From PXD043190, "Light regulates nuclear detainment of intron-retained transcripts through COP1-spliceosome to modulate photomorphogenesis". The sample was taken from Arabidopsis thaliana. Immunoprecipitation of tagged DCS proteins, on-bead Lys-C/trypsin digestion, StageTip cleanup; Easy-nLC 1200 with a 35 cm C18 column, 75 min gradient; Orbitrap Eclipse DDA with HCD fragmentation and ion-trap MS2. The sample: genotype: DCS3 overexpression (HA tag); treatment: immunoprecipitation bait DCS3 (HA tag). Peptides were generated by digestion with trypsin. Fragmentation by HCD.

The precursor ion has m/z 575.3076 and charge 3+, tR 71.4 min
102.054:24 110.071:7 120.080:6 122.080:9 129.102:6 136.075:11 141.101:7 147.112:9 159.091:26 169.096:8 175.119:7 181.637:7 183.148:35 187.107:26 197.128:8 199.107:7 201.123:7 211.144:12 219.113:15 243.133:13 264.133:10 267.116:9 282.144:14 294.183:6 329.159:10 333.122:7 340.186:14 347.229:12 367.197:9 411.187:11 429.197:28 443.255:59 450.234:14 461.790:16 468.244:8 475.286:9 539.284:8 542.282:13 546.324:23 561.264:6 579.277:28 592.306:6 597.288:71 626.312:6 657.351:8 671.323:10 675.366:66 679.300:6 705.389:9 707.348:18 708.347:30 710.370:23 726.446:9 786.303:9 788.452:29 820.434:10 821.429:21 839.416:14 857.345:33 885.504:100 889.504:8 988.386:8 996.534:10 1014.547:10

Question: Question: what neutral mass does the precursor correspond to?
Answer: Result 1722.901 Da; calc: (m/z − 1.00728) × 3.

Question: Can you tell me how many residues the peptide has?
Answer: It has 16 residues.

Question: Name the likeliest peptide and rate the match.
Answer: PAPTTEIEPIEAQSLK
P(correct): 99%

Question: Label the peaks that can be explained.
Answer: 102.054 immonium E; 129.102 y1-H2O; 141.101 a2; 147.112 y1; 169.096 b2; 183.148 int PI-CO; 199.107 int PT; 201.123 int SL; 211.144 int PI; 243.133 int EI; 340.186 int IEP; 347.229 y3; 367.197 b4; 429.197 int PTTE; 443.255 y8(2+); 450.234 b5-H2O; 468.244 b5; 475.286 y4; 539.284 int PIEAQ; 542.282 int PTTEI; 546.324 y5; 579.277 b6-H2O; 597.288 b6; 626.312 int PIEAQS; 657.351 y6-H2O; 671.323 int PTTEIE; 675.366 y6; 710.370 b7; 788.452 y7; 839.416 b8; 885.504 y8; 996.534 y9-H2O; 1014.547 y9

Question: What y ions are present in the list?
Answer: y1, y3, y4, y5, y6, y7, y8 and y9.